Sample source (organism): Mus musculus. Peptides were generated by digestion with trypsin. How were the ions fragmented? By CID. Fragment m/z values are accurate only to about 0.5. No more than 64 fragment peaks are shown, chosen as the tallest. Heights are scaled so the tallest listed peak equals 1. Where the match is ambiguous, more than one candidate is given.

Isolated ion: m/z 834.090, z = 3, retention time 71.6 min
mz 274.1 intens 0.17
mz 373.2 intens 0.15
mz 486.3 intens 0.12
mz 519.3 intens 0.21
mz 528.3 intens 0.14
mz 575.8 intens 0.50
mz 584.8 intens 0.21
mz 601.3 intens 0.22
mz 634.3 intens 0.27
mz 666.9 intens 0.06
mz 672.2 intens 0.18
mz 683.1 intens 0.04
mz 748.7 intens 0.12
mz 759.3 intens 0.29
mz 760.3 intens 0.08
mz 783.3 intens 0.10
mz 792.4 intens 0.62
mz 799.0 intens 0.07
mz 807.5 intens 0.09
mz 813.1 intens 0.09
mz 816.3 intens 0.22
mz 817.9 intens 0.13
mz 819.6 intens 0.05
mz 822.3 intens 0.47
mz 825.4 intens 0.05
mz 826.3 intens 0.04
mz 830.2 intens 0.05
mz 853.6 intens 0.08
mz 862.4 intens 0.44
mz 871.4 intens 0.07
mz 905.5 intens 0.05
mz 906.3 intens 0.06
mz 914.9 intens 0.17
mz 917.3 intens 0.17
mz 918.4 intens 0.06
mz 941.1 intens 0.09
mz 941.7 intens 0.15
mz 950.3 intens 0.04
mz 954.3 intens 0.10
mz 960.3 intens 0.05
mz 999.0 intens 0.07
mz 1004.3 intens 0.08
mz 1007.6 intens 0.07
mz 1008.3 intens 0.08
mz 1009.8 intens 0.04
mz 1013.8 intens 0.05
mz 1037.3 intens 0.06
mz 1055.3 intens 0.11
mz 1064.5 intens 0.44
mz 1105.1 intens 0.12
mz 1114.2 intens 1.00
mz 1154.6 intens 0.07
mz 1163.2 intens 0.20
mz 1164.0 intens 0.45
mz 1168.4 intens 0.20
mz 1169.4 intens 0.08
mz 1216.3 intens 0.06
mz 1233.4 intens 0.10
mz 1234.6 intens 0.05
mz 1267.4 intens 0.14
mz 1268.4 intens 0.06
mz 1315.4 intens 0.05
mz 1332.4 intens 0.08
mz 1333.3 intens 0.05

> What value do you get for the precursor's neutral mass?
In daltons, 2499.248, from (m/z − 1.00728) × 3.

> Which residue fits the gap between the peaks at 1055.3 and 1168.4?
A gap of 113.1 fits leucine or isoleucine (L/I), residue mass 113.1.

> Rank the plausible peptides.
1) [TMT6plex]-YTC[Carbamidomethyl]TAQTIVDNSSASADLVVR (very strong, 99%)

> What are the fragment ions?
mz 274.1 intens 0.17 y2
mz 373.2 intens 0.15 y3
mz 486.3 intens 0.12 y4
mz 519.3 intens 0.21 none
mz 528.3 intens 0.14 b7++
mz 575.8 intens 0.50 none
mz 584.8 intens 0.21 b8++
mz 601.3 intens 0.22 y5
mz 634.3 intens 0.27 b9++
mz 666.9 intens 0.06 y13++
mz 672.2 intens 0.18 y6
mz 683.1 intens 0.04 none
mz 748.7 intens 0.12 b11++
mz 759.3 intens 0.29 y7
mz 760.3 intens 0.08 y7 13C
mz 783.3 intens 0.10 b12-H2O++
mz 792.4 intens 0.62 b12++
mz 799.0 intens 0.07 none
mz 807.5 intens 0.09 none
mz 813.1 intens 0.09 none
mz 816.3 intens 0.22 none
mz 817.9 intens 0.13 none
mz 819.6 intens 0.05 none
mz 822.3 intens 0.47 none
mz 825.4 intens 0.05 none
mz 826.3 intens 0.04 none
mz 830.2 intens 0.05 y8
mz 853.6 intens 0.08 none
mz 862.4 intens 0.44 b14-H2O++
mz 871.4 intens 0.07 b14++
mz 905.5 intens 0.05 none
mz 906.3 intens 0.06 none
mz 914.9 intens 0.17 b15++ or y18-H2O++
mz 917.3 intens 0.17 y9
mz 918.4 intens 0.06 y9 13C
mz 941.1 intens 0.09 none
mz 941.7 intens 0.15 none
mz 950.3 intens 0.04 b16++
mz 954.3 intens 0.10 b6
mz 960.3 intens 0.05 none
mz 999.0 intens 0.07 b17-H2O++
mz 1004.3 intens 0.08 y10
mz 1007.6 intens 0.07 none
mz 1008.3 intens 0.08 b17++
mz 1009.8 intens 0.04 none
mz 1013.8 intens 0.05 none
mz 1037.3 intens 0.06 b7-H2O
mz 1055.3 intens 0.11 b7
mz 1064.5 intens 0.44 b18++
mz 1105.1 intens 0.12 b19-H2O++
mz 1114.2 intens 1.00 b19++
mz 1154.6 intens 0.07 b20-H2O++
mz 1163.2 intens 0.20 none
mz 1164.0 intens 0.45 b20++
mz 1168.4 intens 0.20 b8
mz 1169.4 intens 0.08 b8 13C
mz 1216.3 intens 0.06 none
mz 1233.4 intens 0.10 y12
mz 1234.6 intens 0.05 y12 13C
mz 1267.4 intens 0.14 b9
mz 1268.4 intens 0.06 b9 13C
mz 1315.4 intens 0.05 none
mz 1332.4 intens 0.08 y13
mz 1333.3 intens 0.05 y13 13C

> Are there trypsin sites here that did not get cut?
Count: 0.

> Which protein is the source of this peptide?
Contactin-1 (Cntn1, P12960), residues 583 to 603.

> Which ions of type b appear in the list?
b6, b7, b8, b9, b11, b12, b14, b16, b17, b18, b19 and b20.

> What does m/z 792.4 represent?
mz=792.4; ion=b12++; description=the first 12 residues (YTCTAQTIVDNS), charge 2+